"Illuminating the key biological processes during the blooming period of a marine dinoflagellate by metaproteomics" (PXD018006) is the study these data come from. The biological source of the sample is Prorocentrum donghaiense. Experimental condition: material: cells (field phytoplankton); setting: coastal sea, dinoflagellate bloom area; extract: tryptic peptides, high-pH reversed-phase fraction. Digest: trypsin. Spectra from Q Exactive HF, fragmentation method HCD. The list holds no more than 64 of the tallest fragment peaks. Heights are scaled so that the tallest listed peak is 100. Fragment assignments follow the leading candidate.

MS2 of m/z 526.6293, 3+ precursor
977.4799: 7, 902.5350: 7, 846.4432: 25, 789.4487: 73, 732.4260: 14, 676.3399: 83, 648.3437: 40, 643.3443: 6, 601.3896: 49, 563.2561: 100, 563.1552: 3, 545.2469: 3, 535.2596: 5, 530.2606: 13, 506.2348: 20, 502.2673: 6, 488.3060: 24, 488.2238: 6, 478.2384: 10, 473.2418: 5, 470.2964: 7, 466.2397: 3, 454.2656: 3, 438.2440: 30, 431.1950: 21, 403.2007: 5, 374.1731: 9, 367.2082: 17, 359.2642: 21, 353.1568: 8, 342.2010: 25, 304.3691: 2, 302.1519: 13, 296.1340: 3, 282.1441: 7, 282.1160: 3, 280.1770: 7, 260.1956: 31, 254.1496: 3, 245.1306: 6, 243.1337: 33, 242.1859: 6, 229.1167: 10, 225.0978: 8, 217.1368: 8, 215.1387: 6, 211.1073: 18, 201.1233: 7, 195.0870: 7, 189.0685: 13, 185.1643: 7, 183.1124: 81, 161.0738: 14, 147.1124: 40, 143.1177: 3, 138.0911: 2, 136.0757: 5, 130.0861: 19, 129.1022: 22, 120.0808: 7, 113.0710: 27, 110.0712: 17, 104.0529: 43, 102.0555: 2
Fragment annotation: 147.1124 [y1]; 260.1956 [y2]; 359.2642 [y3]; 488.3060 [y4]; 601.3896 [y5]; 732.4260 [y6]; 789.4487 [y7]; 902.5350 [y8]; 211.1073 [b2]; 282.1441 [b3]; 506.2348 [b5]; 563.2561 [b6]; 676.3399 [b7]; 846.4432 [b9]; 977.4799 [b10]; 129.1022 [y1-H2O]; 130.0861 [y1-NH3]; 242.1859 [y2-H2O]; 470.2964 [y4-H2O]; 488.2238 [b5-H2O]; 545.2469 [b6-H2O]; 183.1124 [a2]; 254.1496 [a3]; 478.2384 [a5]; 535.2596 [a6]; 648.3437 [a7]; 161.0738 [internal GM-CO]; 189.0685 [internal GM]; 195.0870 [internal HG]; 201.1233 [internal EV-CO]; 215.1387 [internal LE-CO]; 217.1368 [internal ML-CO]; 225.0978 [internal SH]; 229.1167 [internal EV]; 243.1337 [internal LE]; 245.1306 [internal ML]; 296.1340 [internal ASH]; 302.1519 [internal IGM]; 342.2010 [internal LEV]; 353.1568 [internal ASHG]; 374.1731 [internal MLE]; 431.1950 [internal GMLE]; 473.2418 [internal MLEV]; 102.0555 [imm(E)]; 104.0529 [imm(M)]; 110.0712 [imm(H)]
Peptide: [-17.0265]-QVASHGIIGMLEVIK
Match confidence: almost certain, 99%
Other contenders: -
Matched intensity: 87%; Bonds covered: 12 of 14; From protein: Uncharacterized protein (PCOR1329_LOCUS59124, A0ABN9VMJ2); Position in protein: 559-573